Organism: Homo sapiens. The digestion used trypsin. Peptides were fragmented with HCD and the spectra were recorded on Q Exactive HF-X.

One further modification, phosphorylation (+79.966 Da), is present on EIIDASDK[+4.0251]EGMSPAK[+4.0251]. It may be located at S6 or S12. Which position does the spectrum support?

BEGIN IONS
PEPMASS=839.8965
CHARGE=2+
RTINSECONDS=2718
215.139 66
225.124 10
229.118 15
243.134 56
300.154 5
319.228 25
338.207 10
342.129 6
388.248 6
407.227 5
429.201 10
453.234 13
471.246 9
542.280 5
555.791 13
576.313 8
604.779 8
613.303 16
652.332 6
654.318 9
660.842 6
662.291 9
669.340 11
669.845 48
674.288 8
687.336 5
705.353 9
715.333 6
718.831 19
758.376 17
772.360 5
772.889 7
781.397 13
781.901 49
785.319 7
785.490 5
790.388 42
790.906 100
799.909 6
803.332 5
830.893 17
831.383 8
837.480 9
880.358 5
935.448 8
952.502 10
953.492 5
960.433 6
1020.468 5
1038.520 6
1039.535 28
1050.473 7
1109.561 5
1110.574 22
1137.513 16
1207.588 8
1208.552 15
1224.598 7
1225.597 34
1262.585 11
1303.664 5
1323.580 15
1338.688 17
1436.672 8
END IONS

S12 bears the modification, and the peptide is EIIDASDK[+4.0251]EGMS[+79.9663]PAK[+4.0251]. y6 at 674.288, y8 at 935.448 and y9 at 1050.473 will fit S12 but will not fit S6.

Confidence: very high
Fragment annotation:
ion	m/z
y3	319.228
y6	674.288
y7	803.332
y8	935.448
y9	1050.473
y10	1137.513
y11	1208.552
y11^2	604.779
y12	1323.580
y12^2	662.291
y13	1436.672
y13^2	718.831
b2	243.134
b4	471.246
b5	542.280
y4-H3PO4	388.248
y6-H3PO4	576.313
y7-H3PO4	705.353
y7-H2O	785.319
y8-H3PO4	837.480
y9-H3PO4	952.502
y10-H3PO4	1039.535
y11-H3PO4	1110.574
y11-H3PO4^2	555.791
y12-H3PO4	1225.597
y12-H3PO4^2	613.303
y13-H3PO4	1338.688
y13-H3PO4^2	669.845
b2-H2O	225.124
b3-H2O	338.207
b4-H2O	453.234
b12-H3PO4	1262.585
a2	215.139
precursor-H3PO4^2	790.906
precursor-H2O^2	830.893
precursor-NH3^2	831.383
internal ID	229.118
internal IDA	300.154